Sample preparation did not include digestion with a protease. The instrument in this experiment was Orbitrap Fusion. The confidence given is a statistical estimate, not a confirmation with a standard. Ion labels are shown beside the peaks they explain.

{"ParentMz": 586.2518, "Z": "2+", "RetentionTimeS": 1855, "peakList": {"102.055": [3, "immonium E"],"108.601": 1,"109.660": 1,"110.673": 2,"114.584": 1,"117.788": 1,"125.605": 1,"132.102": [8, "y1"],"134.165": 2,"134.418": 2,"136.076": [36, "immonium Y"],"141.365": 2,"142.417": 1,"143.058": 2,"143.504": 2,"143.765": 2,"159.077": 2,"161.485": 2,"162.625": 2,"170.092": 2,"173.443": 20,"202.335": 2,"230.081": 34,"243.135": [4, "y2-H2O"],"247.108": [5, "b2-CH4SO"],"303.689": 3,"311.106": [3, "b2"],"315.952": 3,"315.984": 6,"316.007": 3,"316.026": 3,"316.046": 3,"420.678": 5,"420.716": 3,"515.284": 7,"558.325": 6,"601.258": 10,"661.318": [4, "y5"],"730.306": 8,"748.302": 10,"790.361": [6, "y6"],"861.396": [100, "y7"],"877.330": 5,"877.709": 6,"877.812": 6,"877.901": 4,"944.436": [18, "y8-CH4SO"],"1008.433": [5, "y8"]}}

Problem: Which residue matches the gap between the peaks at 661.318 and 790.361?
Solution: The distance between the peaks is 129.043, which fits the residue mass of glutamate (E), 129.043.

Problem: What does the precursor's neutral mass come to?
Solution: With 1.00728 as the proton mass, (m/z − 1.00728) × 2 = 1170.489 Da.

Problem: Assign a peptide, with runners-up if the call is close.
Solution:
* YM(+15.99)AEREDEL (prob. 99%)

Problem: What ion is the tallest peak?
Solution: m/z 861.396 corresponds to y7, i.e. the last 7 residues (AEREDEL), charge 1+.